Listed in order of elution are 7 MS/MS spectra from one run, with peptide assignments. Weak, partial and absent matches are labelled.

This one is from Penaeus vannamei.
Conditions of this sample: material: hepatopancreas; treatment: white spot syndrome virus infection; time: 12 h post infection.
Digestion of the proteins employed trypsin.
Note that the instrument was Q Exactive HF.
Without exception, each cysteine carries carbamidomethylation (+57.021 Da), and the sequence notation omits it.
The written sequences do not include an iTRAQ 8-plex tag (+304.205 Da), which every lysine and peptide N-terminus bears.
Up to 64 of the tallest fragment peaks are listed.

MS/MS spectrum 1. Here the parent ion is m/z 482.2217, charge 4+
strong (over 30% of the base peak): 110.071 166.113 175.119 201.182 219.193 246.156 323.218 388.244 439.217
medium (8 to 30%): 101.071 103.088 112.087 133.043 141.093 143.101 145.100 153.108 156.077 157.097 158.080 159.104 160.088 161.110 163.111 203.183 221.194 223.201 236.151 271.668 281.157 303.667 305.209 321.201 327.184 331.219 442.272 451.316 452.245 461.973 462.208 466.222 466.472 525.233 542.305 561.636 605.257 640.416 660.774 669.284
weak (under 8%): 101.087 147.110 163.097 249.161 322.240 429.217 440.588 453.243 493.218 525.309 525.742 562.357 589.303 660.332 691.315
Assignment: M(+15.99)HQCGDGTCIDRR 75%
Observed mass: 1924.858 Da
What each peak is:
* 101.071 = imm(Q)
* 110.071 = imm(H)
* 112.087 = imm(R-NH3)
* 133.043 = imm(C(cam))
* 166.113 = y2²⁺
* 175.119 = y1
* 305.209 = whole tag
* 331.219 = y2
* 429.217 = y3-NH3
* 439.217 = y7²⁺
* 452.245 = b1
* 466.222 = prec-CH4SO⁴⁺
* 466.472 = prec-CH4SO⁴⁺+i
* 525.233 = b6²⁺
* 525.309 = b2-CH4SO
* 542.305 = y4-NH3
* 589.303 = b2
* 605.257 = y10²⁺
* 660.774 = y11-NH3²⁺
* 669.284 = y11²⁺

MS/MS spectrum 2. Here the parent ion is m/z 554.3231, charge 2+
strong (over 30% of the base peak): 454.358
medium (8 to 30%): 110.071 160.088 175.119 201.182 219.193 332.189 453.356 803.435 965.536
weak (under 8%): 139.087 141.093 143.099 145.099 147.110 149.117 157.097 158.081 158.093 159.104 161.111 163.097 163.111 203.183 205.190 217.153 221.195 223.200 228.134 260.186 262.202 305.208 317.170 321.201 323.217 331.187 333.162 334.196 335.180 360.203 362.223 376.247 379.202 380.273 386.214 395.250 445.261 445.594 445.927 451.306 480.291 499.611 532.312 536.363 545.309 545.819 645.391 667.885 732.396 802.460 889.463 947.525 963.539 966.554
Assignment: unknown
Observed mass: 1106.632 Da

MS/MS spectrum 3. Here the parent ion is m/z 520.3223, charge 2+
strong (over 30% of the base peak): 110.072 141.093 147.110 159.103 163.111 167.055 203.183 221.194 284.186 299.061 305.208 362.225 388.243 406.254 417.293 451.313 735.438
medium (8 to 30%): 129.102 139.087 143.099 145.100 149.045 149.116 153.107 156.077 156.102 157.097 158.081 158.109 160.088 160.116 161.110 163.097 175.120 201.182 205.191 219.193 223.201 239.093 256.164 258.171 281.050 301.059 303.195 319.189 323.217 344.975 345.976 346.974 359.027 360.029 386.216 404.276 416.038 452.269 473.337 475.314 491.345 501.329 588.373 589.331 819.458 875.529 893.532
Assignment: no confident match
Observed mass: 1038.630 Da

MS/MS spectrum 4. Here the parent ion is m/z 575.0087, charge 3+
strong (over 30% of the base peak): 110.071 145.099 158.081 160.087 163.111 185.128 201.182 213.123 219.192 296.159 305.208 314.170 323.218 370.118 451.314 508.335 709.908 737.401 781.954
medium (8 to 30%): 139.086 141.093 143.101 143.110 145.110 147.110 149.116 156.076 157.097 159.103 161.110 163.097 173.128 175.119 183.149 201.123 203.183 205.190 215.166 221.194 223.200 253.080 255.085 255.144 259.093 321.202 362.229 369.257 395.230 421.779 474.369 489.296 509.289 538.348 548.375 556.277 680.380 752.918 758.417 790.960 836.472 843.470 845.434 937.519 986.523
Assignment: unknown
Observed mass: 1722.004 Da

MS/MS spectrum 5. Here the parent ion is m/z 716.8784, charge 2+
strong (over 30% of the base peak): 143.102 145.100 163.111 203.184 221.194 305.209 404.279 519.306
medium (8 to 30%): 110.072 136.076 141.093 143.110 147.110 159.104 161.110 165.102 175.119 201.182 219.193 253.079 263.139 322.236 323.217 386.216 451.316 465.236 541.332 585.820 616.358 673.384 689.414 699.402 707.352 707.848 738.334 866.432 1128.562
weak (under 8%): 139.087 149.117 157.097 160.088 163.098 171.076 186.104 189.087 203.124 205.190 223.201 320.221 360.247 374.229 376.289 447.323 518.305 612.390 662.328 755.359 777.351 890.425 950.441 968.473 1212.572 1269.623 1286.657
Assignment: unidentified
Observed mass: 1431.742 Da

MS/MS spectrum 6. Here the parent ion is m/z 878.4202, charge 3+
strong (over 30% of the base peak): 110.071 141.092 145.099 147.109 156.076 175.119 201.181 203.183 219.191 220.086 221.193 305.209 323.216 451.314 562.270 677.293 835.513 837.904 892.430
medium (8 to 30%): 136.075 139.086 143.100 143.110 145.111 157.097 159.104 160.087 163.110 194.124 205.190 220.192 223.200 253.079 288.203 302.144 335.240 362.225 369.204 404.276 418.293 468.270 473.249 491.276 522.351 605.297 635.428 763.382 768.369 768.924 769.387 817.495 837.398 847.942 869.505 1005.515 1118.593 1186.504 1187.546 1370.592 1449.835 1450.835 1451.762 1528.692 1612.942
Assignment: GEQSGEILNNTGTMEYNQTSR 90%
Precursor mass error: +1.7 ppm | Intensity explained: 14% | Bonds covered: 9 of 20 | Observed mass: 2632.239 Da
What each peak is:
* 136.075 = imm(Y)
* 175.119 = y1
* 473.249 = y4-H2O
* 491.276 = b2
* 605.297 = y5
* 763.382 = b5
* 768.369 = y6
* 892.430 = b6
* 1005.515 = b7
* 1118.593 = b8
* 1186.504 = y10

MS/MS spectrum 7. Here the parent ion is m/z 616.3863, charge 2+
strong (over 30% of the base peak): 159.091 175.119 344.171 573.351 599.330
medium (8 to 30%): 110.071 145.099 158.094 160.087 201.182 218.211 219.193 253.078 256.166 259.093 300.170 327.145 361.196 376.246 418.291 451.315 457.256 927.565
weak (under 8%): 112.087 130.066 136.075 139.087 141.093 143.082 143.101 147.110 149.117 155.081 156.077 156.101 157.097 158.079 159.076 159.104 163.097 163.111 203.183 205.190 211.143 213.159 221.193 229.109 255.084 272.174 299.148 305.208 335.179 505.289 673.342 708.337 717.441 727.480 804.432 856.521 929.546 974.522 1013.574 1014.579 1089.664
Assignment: AEIVIGGLR 45%
Observed mass: 1230.758 Da
What each peak is:
* 112.087 = imm(R-NH3)
* 158.094 = y1-NH3
* 175.119 = y1
* 305.208 = whole tag
* 376.246 = b1
* 505.289 = b2
* 717.441 = b4
* 727.480 = y7
* 856.521 = y8